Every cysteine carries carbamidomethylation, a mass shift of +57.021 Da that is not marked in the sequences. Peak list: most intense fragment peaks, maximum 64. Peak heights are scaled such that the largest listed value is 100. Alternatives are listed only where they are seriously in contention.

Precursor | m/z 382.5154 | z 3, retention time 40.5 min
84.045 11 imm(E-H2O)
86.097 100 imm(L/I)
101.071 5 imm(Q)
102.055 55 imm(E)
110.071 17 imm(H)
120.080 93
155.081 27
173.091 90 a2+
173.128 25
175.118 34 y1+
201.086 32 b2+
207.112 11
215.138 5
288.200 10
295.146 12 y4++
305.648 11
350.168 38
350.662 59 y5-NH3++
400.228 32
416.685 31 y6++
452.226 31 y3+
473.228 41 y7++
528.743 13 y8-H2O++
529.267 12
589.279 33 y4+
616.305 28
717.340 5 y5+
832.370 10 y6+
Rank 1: AELDQHNYR
Posterior probability: 99%
Could also be: -
Mods: none; Elemental formula: C48H72N16O17; Theoretical neutral mass: 1144.5261 Da; Precursor error: -1.5 ppm; Intensity explained: 66%; Bonds covered: 6 of 8; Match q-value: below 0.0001; Protein match: DNA ligase (ligA, Q88F25); Location: 12-20; Precursor neutral mass: 1144.524 Da; Order taken from the database: A1-E2, N7-Y8

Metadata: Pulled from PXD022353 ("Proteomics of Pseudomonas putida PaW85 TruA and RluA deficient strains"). The sample analysed here came from Pseudomonas putida KT2440. Sample conditions: strain: PaW85 (KT2440 isogenic); material: whole cells; genotype: rluA deletion; medium: M9 glucose + casamino acids; time: mid-log phase. The sample was digested using trypsin. Acquisition instrument: LTQ Orbitrap XL.